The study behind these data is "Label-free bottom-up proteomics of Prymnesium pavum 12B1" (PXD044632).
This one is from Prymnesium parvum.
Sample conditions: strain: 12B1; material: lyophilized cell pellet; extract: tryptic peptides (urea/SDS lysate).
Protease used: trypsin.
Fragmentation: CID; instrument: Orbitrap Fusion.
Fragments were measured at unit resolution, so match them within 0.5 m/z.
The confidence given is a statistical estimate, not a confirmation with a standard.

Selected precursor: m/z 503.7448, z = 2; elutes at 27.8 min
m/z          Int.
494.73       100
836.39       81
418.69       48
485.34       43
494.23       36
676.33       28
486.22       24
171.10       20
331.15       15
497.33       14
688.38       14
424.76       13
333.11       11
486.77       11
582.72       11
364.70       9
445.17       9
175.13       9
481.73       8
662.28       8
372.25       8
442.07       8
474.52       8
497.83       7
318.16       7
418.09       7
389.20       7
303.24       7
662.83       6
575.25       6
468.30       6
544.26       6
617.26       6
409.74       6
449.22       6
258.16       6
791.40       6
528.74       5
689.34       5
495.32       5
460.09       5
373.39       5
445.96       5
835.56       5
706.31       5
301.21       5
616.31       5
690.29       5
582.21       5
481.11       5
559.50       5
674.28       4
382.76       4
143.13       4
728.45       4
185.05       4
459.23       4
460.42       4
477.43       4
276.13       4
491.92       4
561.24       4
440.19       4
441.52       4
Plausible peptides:
#1 AVC(cam)TEIGEK: high
Mods: carbamidomethylation on C3 | Calculated mass: 1005.4801 Da | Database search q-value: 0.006 | Protein match: NADP-dependent oxidoreductase domain-containing protein (AB1Y20_007645, A0AB34IWQ3) | Protein positions: 263-271 | Precursor neutral mass: 1005.475 Da | Order not shown by the fragments: A1-V2, E8-K9
Assignments:
276.13  y2
333.11  y3
575.25  y5
676.33  y6
836.39  y7
418.69  y7++
171.10  b2
331.15  b3
561.24  b5
674.28  b6
258.16  y2-H2O
143.13  a2
303.24  a3
494.73  p-H2O++